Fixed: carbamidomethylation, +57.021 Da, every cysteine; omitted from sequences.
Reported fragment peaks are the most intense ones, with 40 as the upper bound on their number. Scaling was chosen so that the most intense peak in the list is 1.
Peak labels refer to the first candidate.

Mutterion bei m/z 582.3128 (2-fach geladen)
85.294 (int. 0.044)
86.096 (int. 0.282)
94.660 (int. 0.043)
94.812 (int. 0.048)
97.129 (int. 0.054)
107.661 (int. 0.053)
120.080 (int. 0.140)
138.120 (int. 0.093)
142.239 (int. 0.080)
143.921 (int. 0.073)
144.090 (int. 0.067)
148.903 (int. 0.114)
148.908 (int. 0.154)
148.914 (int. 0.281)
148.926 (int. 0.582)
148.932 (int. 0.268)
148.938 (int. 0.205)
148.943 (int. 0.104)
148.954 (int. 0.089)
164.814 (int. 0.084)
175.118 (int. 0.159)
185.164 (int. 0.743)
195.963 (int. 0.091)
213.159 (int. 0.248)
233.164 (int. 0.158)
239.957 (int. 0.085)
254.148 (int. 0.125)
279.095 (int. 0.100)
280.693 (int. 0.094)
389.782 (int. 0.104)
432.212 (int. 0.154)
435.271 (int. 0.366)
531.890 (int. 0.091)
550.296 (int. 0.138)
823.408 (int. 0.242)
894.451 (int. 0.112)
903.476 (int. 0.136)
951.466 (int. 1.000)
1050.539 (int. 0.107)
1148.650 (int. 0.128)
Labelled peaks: 86.096 (Imm-L/I), 120.080 (Imm-F), 175.118 (y1), 185.164 (a2), 213.159 (b2), 435.271 (y3), 550.296 (y4), 823.408 (y6), 894.451 (y7), 951.466 (y8), 1050.539 (y9)
Leading candidate: LVGASWN[Deamidated]FIR
Confidence: 99%
Competing matches: none close
Elemental formula: C55H82N14O14
Matched intensity: 49%
Observed mass: 1162.611 Da
Order not fixed by the main ion series: S5-W6, F8-I9

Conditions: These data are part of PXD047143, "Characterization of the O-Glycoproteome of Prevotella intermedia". The sample was obtained from Prevotella intermedia ATCC 25611 = DSM 20706. Sample conditions: strain: ATCC 25611. Enzyme used for proteolysis: trypsin. Spectra from Orbitrap Fusion Lumos.